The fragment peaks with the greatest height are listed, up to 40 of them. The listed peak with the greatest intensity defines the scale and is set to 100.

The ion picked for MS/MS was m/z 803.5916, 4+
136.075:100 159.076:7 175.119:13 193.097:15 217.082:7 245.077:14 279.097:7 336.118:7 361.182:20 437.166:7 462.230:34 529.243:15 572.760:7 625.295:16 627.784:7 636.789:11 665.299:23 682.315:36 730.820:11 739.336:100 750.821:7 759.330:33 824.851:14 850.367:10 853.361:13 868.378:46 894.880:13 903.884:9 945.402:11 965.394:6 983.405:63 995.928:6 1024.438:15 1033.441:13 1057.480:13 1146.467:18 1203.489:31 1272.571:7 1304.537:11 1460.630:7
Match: LPGHHDQSGQSQGMGMGTTTGYDEGGYTGER, 0.99
Calculated monoisotopic mass: 3210.3367 Da
Matched intensity: 98%
Annotation: imm(Y) at 136.075, int. GT at 159.076, y1 at 175.119, int. DE-CO at 217.082, int. DE at 245.077, int. YD at 279.097, int. GYD at 336.118, y3 at 361.182, int. TGYD at 437.166, y4 at 462.230, b10++ at 529.243, b11++ at 572.760, y5 at 625.295, b12-H2O++ at 627.784, b12++ at 636.789, b13++ at 665.299, y6 at 682.315, b14++ at 730.820, y7 at 739.336, b15-NH3++ at 750.821, b15++ at 759.330, b16++ at 824.851, y8-H2O at 850.367, b17++ at 853.361, y8 at 868.378, b18-H2O++ at 894.880, b18++ at 903.884, b19-H2O++ at 945.402, y9-H2O at 965.394, y9 at 983.405, b20-H2O++ at 995.928, b21-H2O++ at 1024.438, b21++ at 1033.441, b10 at 1057.480, y10 at 1146.467, y11 at 1203.489, b12 at 1272.571, y12 at 1304.537, b14 at 1460.630

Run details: Experimental condition: organism: Brassica napus; material: rapeseed protein isolate; extract: alkaline extraction, acid precipitation, soluble at pH 7.2, ultrafiltration 3 kDa. The digestion used trypsin. The mass spectrometer used was Orbitrap Exploris 480, with HCD as the fragmentation method.